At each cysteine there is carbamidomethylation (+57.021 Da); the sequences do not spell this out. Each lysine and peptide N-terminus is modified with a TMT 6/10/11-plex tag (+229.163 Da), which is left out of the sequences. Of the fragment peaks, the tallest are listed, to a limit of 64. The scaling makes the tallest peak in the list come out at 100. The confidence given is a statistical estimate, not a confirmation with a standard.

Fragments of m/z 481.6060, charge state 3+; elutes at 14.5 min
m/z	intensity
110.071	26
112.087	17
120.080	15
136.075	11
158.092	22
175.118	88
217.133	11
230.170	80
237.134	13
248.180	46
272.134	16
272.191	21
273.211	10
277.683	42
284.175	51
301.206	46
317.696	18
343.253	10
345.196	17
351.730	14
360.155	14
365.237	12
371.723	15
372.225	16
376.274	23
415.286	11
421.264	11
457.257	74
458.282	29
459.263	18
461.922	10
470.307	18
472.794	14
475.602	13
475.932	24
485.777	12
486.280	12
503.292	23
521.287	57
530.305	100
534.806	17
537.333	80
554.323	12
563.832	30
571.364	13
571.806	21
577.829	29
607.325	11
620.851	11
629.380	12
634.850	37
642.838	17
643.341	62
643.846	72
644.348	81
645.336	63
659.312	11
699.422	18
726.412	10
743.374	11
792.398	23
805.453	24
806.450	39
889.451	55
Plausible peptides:
* APRPFDAGLNR (high)
PTMs: only the fixed ones
Elemental formula: C61[13C]4H104N19[15N]O17
Calculated mass: 1441.7993 Da
Protein: Protein kinase C-like (CTHT_0037100, G0S7P8)
Location: 414-424
Neutral mass: 1441.796 Da
Stretches of unproven order: P2-R3
Peak annotations: 530.31 y5, 175.12 y1, 230.17 tag ion, 537.33 b3-NH3, 457.26 b6^2, 645.34 y6, 521.29 b8^2, 889.45 y8, 301.21 b1, 277.68 b3^2, 634.85 b10^2, 577.83 b9^2, 475.93 precursor-NH3^3, 792.40 y7, 158.09 y1-NH3, 571.81 y10^2, 317.70 b4-NH3^2, 459.26 y4, 112.09 imm. R-NH3, 272.13 y2-NH3, 120.08 imm. F, 360.16 internal PFD, 475.60 precursor-H2O^3, 273.21 a1

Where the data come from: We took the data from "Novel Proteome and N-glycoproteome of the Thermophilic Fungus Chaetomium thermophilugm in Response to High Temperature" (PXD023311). Species: Thermochaetoides thermophila. Sample conditions: strain: CGMCC 3.17990; material: mycelium; medium: CCM medium; time: 3 days growth; temperature: 30, 50 and 55 °C mixed in one TMT set; fraction: 4. Protein cleavage by trypsin. The mass spectrometer used was Q Exactive Plus, with HCD as the fragmentation method.